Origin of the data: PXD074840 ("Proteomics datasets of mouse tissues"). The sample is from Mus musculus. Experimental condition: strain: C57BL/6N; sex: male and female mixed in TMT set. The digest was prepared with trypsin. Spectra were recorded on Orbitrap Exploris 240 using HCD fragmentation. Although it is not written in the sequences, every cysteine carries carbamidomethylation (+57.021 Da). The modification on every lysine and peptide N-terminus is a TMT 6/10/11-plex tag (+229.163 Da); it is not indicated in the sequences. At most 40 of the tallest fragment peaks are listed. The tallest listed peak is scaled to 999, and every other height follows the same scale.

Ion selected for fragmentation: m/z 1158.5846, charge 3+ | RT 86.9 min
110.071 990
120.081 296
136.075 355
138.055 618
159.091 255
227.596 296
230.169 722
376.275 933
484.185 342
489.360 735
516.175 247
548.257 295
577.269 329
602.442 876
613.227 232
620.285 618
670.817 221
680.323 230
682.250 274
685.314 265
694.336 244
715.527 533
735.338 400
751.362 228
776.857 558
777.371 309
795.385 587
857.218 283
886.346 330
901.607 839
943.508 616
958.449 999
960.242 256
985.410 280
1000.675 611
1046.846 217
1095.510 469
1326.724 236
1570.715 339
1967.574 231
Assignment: DYWTYHGSFTTPPCEECIVWLLLK
Conf.: very high
Modified residues: only the fixed ones
Molecular formula: C157[13C]8H239N33[15N]2O43S2
Theoretical neutral mass: 3472.7242 Da
Error: +2.2 ppm
Share of listed intensity explained: 73%
Backbone bonds with an ion: 12 of 23
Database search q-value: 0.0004
Order taken from the database: D1-W3, G7-S8, F9-T11, P12-I18
Ion assignments: 376.275 = y1 +K, 489.360 = y2 +L, 602.442 = y3 +L, 715.527 = y4 +L, 901.607 = y5 +W, 1000.675 = y6 +V, 943.508 = y13²⁺, 694.336 = b3 +DYW, 795.385 = b4 +T, 958.449 = b5 +Y, 1095.510 = b6 +H, 548.257 = b6²⁺, 620.285 = b8²⁺ +GS, 777.371 = b4-H2O, 735.338 = b10-H2O²⁺, 1570.715 = b11-H2O, 484.185 = internal PPCE, 516.175 = internal PCEE, 613.227 = internal PPCEE, 110.071 = immonium H, 120.081 = immonium F, 136.075 = immonium Y, 159.091 = immonium W, 230.169 = cleaved tag